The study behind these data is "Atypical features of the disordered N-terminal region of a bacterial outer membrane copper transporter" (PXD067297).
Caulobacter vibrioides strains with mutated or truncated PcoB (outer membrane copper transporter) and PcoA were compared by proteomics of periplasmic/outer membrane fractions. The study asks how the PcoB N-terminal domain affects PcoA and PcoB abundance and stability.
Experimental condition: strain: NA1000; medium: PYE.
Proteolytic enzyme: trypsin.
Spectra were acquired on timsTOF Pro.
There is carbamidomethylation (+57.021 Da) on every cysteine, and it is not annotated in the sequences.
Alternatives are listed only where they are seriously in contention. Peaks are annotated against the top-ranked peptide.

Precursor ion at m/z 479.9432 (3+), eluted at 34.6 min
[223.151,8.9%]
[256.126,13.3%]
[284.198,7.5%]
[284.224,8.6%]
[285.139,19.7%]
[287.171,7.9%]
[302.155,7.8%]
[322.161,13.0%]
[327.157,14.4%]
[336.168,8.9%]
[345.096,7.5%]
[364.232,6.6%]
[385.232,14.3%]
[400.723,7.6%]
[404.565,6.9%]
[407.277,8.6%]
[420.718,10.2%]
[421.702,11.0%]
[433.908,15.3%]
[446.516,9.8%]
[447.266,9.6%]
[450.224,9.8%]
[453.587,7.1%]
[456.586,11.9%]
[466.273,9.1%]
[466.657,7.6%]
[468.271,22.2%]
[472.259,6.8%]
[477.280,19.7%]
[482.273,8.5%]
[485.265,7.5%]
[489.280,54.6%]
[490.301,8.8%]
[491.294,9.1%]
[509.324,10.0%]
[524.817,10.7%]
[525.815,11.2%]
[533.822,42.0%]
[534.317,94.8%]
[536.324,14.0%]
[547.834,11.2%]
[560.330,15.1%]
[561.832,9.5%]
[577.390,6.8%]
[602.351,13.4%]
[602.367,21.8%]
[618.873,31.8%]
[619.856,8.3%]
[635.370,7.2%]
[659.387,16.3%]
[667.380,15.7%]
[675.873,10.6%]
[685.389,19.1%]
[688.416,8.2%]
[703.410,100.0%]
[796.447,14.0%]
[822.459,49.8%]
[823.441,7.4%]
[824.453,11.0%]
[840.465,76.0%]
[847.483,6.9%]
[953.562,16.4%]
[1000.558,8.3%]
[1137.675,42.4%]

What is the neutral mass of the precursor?
1436.808 Da [(m/z − 1.00728) × 3].

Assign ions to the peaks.
y5+ at 489.280, y6+ +L at 602.367, y7+ +T at 703.410, y8+ +H at 840.465, y9+ +L at 953.562, y9++ at 477.280, y10++ +L at 533.822, y11+ +A at 1137.675, y12++ +V at 618.873, b5+ at 485.265, y5-NH3+ at 472.259, y7-H2O+ at 685.389, y8-H2O+ at 822.459, y8-NH3+ at 823.441, y9-H2O++ at 468.271, y10-H2O++ at 524.817, y11-H2O++ at 560.330, y13-NH3++ at 667.380, b9-H2O++ at 466.273, int VAL at 284.198, int LLH at 364.232

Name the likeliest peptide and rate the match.
SNVALLHTLGASVR 0.99

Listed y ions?
y5, y6, y7, y8, y9, y10, y11 and y12.

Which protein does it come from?
Aspartate carbamoyltransferase catalytic subunit (pyrB, Q9A5K4), residues 193 to 206.

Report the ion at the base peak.
The ion at m/z 703.410 is y7+, corresponding to the last 7 residues (TLGASVR), charge 1+.